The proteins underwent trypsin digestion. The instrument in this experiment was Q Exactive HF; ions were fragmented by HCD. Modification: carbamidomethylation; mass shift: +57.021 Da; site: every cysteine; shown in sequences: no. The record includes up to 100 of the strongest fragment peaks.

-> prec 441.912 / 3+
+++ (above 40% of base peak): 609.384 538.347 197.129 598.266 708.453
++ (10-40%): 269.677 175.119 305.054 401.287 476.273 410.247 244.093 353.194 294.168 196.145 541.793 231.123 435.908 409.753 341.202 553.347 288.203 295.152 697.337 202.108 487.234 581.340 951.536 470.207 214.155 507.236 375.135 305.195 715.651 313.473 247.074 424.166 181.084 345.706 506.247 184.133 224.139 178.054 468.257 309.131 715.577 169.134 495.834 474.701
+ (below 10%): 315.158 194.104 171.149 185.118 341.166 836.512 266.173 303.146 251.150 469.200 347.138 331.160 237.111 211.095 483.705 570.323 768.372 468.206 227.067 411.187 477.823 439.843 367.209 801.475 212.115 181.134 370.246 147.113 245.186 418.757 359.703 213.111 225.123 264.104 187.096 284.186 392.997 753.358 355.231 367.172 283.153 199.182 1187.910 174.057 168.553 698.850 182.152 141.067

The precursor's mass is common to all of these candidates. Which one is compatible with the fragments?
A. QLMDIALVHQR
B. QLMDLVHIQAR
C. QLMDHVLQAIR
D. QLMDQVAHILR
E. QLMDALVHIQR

D, peptide QLMDQVAHILR. b and y ions matched in the spectrum: 6 for A, 6 for B, 7 for C, 13 for D and 6 for E.

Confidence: high
Marked peaks: 609.384 (y5); 538.347 (y4); 598.266 (b5-18); 708.453 (y6); 269.677 (y4^2+); 175.119 (y1); 401.287 (y3); 476.273 (y8^2+); 410.247 (y7-17^2+); 244.093 (int(DQ)); 541.793 (y9^2+); 435.908 (prec-18^3+); 288.203 (y2); 697.337 (b6-18); 951.536 (y8); 470.207 (b4-18); 214.155 (a2); 375.135 (int(MDQ)); 305.195 (y5^2+); 247.074 (int(MD)); 224.139 (b2-18); 836.512 (y7); 251.150 (int(HI)); 768.372 (b7-18); 418.757 (y7^2+); 225.123 (b2-17)